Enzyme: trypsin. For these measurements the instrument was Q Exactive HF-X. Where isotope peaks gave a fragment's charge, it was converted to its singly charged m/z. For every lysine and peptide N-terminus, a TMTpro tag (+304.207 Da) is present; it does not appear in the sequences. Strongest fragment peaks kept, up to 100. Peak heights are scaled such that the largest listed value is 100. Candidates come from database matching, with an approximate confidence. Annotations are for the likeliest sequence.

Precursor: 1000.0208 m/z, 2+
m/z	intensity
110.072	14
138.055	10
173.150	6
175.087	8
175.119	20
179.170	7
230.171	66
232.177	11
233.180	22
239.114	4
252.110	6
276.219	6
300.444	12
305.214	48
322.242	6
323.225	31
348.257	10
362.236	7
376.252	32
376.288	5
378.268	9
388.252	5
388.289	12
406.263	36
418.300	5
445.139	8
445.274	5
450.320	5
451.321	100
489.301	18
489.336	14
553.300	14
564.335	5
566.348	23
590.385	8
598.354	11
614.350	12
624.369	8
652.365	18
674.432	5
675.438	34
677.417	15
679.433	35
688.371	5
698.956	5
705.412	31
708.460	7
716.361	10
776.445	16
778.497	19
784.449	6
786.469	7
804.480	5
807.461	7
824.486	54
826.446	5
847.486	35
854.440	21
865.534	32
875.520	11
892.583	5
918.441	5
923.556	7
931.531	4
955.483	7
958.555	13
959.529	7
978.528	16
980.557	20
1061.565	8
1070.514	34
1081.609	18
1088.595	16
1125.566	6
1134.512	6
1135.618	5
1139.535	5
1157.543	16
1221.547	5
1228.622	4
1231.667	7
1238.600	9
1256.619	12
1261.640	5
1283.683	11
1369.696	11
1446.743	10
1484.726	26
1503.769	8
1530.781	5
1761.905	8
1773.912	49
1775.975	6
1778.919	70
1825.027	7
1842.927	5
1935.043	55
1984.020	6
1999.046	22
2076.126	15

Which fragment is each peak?
305.21: whole tag | 378.27: a1 | 406.26: b1 | 451.32: y1 | 489.30: b2-CH4SO | 553.30: b2 | 566.35: y2 | 652.37: b3-CH4SO | 679.43: y3 | 688.37: a3 | 716.36: b3 | 778.50: y4 | 854.44: b4-CH4SO | 865.53: y5 | 918.44: b4 | 955.48: b5-CH4SO | 980.56: y6 | 1070.51: b6-CH4SO | 1081.61: y7 | 1134.51: b6 | 1157.54: b7-CH4SO | 1221.55: b7 | 1256.62: b8-CH4SO | 1283.68: y8 | 1369.70: b9-CH4SO | 1446.74: y9 | 1484.73: b10-CH4SO | 1999.05: p

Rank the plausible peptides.
TM[Oxidation]YW[Oxidation]TDSVLDK (good)

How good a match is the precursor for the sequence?
The deviation from the calculated m/z of 1000.0205 is +0.3 ppm.

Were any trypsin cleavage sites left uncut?
Missed cleavages: none.

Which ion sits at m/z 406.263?
The signal at m/z 406.263 corresponds to b1, namely the first residue (T), charge 1+.

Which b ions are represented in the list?
b1, b2, b3, b4, b6 and b7.